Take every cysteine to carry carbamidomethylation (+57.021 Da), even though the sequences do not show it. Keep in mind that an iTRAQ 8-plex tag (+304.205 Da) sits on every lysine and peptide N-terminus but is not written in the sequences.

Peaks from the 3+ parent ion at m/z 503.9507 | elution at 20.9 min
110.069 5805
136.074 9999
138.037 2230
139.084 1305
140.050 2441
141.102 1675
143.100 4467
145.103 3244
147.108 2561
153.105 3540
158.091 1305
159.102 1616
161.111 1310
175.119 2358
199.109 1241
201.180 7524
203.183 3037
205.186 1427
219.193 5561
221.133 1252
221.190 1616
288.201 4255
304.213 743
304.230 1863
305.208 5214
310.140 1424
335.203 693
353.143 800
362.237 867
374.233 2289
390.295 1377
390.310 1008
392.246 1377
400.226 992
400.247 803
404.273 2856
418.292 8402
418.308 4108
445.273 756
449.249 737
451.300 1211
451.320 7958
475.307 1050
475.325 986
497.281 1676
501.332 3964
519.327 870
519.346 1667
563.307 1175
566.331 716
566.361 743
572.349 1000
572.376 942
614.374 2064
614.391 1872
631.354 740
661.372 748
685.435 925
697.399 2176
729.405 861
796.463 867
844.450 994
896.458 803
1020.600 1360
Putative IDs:
1. LTFN[Deamidated]DYK [0.95]
Chemical formula: C56[13C]14H108N14[15N]2O20
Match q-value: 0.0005
Source protein: MD-2-related lipid-recognition domain-containing protein (Ahy_A07g031635, A0A445C4M4)
Position in protein: 132-138
Species: Arachis hypogaea
Peak identities: 136.07 [immonium Y], 418.29 [b1], 451.32 [y1], 305.21 [cleaved tag], 501.33 [b2-H2O], 614.37 [y2], 519.35 [b2], 390.30 [a1], 844.45 [y4], 729.41 [y3], 896.46 [b5]

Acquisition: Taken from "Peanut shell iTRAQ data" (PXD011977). The biological source of the sample is Arachis hypogaea. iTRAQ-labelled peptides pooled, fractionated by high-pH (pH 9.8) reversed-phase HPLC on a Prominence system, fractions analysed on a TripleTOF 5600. Conditions of this sample: run type: fraction series; material: shell; extract: high-pH reversed-phase peptide fraction; itraq channels: mixed treatment conditions. The protein sample was treated with trypsin for digestion. The data come from TripleTOF 5600.